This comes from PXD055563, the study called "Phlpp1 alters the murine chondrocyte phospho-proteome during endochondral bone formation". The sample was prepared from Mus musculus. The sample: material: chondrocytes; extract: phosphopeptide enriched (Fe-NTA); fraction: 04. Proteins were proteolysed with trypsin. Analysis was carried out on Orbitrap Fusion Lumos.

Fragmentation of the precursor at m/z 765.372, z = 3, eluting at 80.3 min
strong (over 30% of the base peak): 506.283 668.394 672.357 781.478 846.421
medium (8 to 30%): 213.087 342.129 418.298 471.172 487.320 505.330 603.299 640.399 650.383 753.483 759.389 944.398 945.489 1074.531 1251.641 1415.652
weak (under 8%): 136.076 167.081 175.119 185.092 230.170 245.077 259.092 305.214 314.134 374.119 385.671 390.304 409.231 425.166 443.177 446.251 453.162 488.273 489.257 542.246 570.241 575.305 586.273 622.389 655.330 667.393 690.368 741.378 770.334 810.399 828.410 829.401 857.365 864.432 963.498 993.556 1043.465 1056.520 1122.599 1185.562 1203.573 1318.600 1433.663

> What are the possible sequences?
(+304.21)-ISYIPDEEVSSPS(+79.97)PPHR
Match confidence: firm, 99%
Runners-up: nothing close

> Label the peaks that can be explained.
b4	781.478
b3	668.394
y4	506.283
y8-H3PO4	846.421
y6-H3PO4	672.357
b2	505.330
int(PDE)	342.129
int(PDEE)	471.172
int(PD)	213.087
b3-H2O	650.383
b1	418.298
a3	640.399
y9-H3PO4	945.489
a4	753.483
y13-H3PO4	1415.652
y7-H3PO4	759.389
b2-H2O	487.320
y8	944.398
b8	1251.641
y10-H3PO4	1074.531
y5-H3PO4	575.305
y1	175.119
a1	390.304
immonium Y	136.076
b6	993.556
int(SP)	185.092
y6	770.334
int(DEE)	374.119
y12-H3PO4	1318.600
int(EE)	259.092
b7	1122.599
y11-H3PO4	1203.573
y3	409.231
y9	1043.465
int(DE)	245.077
y4-NH3	489.257
int(PDEEV)	570.241
intact tag	305.214
y4-H2O	488.273
y7	857.365
int(SP-H2O)	167.081
y6 2+	385.671

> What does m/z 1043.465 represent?
The peak at m/z 1043.465 is the ion y9, which here means the last 9 residues (VSSPSPPHR), charge 1+.